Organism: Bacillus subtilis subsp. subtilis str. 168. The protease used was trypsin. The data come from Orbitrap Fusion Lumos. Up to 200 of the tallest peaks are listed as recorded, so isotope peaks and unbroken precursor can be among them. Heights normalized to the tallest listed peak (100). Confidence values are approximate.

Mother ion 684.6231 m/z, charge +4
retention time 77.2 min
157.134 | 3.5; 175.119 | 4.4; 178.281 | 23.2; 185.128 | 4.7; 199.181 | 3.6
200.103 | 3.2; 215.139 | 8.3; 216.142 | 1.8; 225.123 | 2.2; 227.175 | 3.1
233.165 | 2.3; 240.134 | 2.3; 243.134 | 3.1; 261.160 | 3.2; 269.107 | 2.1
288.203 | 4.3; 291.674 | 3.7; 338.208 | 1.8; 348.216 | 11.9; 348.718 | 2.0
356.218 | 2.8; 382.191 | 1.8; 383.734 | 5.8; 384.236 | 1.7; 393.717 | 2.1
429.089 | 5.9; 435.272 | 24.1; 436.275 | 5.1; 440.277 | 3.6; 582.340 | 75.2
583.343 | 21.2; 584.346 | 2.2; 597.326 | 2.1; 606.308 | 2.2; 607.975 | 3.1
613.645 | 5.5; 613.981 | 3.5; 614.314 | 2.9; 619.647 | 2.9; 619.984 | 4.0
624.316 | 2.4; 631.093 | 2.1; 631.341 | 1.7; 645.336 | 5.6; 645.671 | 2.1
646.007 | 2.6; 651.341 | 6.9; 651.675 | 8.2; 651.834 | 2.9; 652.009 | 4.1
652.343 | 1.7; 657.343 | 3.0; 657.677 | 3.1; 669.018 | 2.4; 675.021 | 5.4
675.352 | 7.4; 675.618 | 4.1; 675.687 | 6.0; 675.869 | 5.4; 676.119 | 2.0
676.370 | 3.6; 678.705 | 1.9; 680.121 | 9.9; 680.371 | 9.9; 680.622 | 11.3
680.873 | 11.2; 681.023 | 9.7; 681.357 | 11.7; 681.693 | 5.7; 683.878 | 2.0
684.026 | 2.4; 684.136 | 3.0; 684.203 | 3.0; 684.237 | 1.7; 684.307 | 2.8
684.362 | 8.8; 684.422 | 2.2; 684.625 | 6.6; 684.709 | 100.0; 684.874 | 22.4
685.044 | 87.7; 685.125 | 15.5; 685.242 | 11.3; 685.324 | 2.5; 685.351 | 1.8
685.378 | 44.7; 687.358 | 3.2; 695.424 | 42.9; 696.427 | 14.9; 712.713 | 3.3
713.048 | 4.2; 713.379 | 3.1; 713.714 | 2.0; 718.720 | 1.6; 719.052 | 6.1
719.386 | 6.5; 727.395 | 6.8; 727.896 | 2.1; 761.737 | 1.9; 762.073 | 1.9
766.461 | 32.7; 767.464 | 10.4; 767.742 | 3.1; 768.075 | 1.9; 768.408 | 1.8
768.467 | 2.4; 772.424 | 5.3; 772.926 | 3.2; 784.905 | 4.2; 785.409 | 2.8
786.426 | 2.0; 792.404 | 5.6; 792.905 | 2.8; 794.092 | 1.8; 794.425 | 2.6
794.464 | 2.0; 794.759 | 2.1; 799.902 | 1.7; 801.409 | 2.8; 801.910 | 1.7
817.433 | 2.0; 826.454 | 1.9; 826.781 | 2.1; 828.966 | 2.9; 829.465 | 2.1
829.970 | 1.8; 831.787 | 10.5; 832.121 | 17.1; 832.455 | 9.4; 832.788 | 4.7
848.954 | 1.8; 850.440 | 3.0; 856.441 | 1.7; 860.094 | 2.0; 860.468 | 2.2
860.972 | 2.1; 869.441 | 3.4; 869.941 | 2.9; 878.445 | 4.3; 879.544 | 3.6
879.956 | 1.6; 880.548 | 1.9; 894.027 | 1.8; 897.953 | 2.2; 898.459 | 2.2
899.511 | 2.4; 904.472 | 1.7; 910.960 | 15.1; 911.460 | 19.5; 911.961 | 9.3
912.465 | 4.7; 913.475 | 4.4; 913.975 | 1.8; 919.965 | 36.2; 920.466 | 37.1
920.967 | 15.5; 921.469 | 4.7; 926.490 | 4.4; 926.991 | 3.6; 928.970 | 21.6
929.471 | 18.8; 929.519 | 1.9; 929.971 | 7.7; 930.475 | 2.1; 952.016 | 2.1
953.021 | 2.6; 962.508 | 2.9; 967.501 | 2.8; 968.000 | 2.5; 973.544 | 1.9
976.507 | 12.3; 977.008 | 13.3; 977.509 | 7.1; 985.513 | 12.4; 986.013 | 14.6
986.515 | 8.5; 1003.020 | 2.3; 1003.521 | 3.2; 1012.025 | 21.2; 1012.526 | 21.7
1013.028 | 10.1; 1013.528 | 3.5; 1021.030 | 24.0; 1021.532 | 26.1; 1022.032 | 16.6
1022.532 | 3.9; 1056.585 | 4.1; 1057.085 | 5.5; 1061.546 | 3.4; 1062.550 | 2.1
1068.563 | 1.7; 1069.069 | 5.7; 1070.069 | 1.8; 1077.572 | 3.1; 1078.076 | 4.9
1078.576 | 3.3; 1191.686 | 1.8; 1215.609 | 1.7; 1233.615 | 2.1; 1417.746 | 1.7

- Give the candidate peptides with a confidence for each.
  1. EIIMHPISSAIGSHAGPGTLAIFFLR (99%)

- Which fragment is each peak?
  157.13 internal-AI-CO, 175.12 y1, 185.13 internal-AI, 199.18 internal-II-CO, 215.14 a2, 216.14 a2 iso1, 225.12 b2-H2O, 227.18 internal-II, 233.17 internal-IF-CO, 243.13 b2, 261.16 internal-IF, 269.11 internal-MH, 288.20 y2, 291.67 y4²⁺, 338.21 b3-H2O, 348.22 y5²⁺, 348.72 y5²⁺ iso1, 356.22 b3, 382.19 internal-IMH, 383.73 y6²⁺, 384.24 y6²⁺ iso1, 435.27 y3, 436.28 y3 iso1, 440.28 y7²⁺, 582.34 y4, 583.34 y4 iso1, 584.35 y4 iso2, 606.31 b5-H2O, 619.65 b19³⁺, 619.98 b19³⁺ iso1, 624.32 b5, 657.34 b20³⁺, 657.68 b20³⁺ iso1, 680.12 prec-H2O⁴⁺, 680.37 prec-NH3⁴⁺, 680.62 prec-NH3⁴⁺ iso1, 680.87 prec-NH3⁴⁺ iso2, 681.02 b21³⁺, 681.36 b21³⁺ iso1, 681.69 b21³⁺ iso2, 684.63 prec⁴⁺, 695.42 y5, 696.43 y5 iso1, 718.72 b22³⁺, 766.46 y6, 767.46 y6 iso1, 767.74 b23³⁺, 768.08 b23³⁺ iso1, 768.41 b23³⁺ iso2, 772.42 y15²⁺, 772.93 y15²⁺ iso1, 792.40 b16-H2O²⁺, 792.91 b16-H2O²⁺ iso1, 794.09 y23³⁺, 794.43 y23³⁺ iso1, 794.76 y23³⁺ iso2, 801.41 b16²⁺, 801.91 b16²⁺ iso1, 828.97 y16²⁺, 829.47 y16²⁺ iso1, 829.97 y16²⁺ iso2, 831.79 y24³⁺, 832.12 y24³⁺ iso1, 832.46 y24³⁺ iso2, 832.79 y24³⁺ iso3, 869.44 b18-H2O²⁺, 869.94 b18-H2O²⁺ iso1, 878.45 b18²⁺, 879.54 y7, 880.55 y7 iso1, 919.97 b19-H2O²⁺, 920.47 b19-H2O²⁺ iso1, 920.97 b19-H2O²⁺ iso2, 921.47 b19-H2O²⁺ iso3, 928.97 b19²⁺, 929.47 b19²⁺ iso1, 929.97 b19²⁺ iso2, 930.48 b19²⁺ iso3, 976.51 b20-H2O²⁺, 977.01 b20-H2O²⁺ iso1, 977.51 b20-H2O²⁺ iso2, 985.51 b20²⁺, 986.01 b20²⁺ iso1, 986.52 b20²⁺ iso2, 1012.03 b21-H2O²⁺, 1012.53 b21-H2O²⁺ iso1, 1013.03 b21-H2O²⁺ iso2, 1013.53 b21-H2O²⁺ iso3, 1021.03 b21²⁺, 1021.53 b21²⁺ iso1, 1022.03 b21²⁺ iso2, 1022.53 b21²⁺ iso3, 1056.59 y21²⁺, 1057.09 y21²⁺ iso1, 1061.55 b10-H2O, 1062.55 b10-H2O iso1, 1068.56 b22-H2O²⁺, 1077.57 b22²⁺, 1078.08 b22²⁺ iso1, 1078.58 b22²⁺ iso2, 1191.69 y11

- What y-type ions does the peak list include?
  y1, y2, y3, y4, y5, y6, y7, y11, y15, y16, y21, y23 and y24.

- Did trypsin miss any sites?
  No site was missed.

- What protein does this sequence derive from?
  DegV domain-containing protein YitS (yitS, P70945), residues 257 to 282.